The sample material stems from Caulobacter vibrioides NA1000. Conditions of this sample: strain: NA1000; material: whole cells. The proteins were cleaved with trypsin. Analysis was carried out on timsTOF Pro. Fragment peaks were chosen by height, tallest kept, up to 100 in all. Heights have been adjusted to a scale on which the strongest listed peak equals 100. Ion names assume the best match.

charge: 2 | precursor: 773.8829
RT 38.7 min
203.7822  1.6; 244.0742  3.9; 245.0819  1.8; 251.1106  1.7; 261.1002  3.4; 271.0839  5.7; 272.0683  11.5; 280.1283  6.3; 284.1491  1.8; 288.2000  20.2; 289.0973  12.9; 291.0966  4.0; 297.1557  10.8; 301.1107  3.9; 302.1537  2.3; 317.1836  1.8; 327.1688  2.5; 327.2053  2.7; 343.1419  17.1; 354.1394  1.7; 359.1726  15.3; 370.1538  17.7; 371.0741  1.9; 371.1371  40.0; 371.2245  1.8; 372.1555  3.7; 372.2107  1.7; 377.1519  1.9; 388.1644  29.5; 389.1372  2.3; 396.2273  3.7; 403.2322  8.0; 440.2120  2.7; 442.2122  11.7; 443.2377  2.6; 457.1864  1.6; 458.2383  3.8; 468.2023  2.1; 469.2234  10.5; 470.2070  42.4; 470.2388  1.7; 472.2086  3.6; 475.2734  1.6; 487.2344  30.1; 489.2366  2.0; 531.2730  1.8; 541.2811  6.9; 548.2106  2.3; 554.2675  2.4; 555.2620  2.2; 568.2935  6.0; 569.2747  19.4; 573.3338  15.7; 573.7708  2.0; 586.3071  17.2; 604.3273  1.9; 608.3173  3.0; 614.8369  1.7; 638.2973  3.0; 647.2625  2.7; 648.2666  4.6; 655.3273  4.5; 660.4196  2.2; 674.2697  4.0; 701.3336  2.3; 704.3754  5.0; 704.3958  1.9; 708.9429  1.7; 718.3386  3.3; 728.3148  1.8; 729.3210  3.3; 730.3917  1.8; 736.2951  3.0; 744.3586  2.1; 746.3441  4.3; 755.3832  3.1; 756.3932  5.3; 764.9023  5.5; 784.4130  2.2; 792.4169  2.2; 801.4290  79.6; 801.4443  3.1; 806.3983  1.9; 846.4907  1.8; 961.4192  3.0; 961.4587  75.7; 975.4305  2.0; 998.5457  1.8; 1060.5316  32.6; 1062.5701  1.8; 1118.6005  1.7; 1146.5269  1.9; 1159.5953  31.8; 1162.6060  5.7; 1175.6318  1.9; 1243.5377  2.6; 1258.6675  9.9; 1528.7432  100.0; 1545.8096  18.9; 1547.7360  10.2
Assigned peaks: 288.20 y2 +IR, 403.23 y3 +D, 573.33 y5 +GI, 704.38 y6 +M, 801.43 y7 +P, 961.46 y8 +C(cam), 1060.53 y9 +V, 1159.60 y10 +V, 1258.67 y11 +V, 289.10 b2 +QC(cam), 388.16 b3 +V, 487.23 b4 +V, 586.31 b5 +V, 746.34 b6 +C(cam), 784.41 y7-NH3, 701.33 y12-NH3++, 271.08 b2-H2O, 272.07 b2-NH3, 370.15 b3-H2O, 371.14 b3-NH3, 469.22 b4-H2O, 470.21 b4-NH3, 568.29 b5-H2O, 569.27 b5-NH3, 728.31 b6-H2O, 261.10 a2, 718.34 a6, 302.15 internal MGI, 359.17 internal C(cam)VV
Candidate: QC(cam)VVVC(cam)PMGIDIR (confidence 99%)
Modified residues: carbamidomethylation on C2 and carbamidomethylation on C6 | Molecular formula: C64H111N19O19S3 | Precursor error: +3.0 ppm | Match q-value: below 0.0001 | From protein: Polyferredoxin protein fixG (fixG, A0A0H3C861) | Taxon: Caulobacter vibrioides | Observed mass: 1545.751 Da | Order not fixed by the main ion series: Q1-C2, G9-I10, I12-R13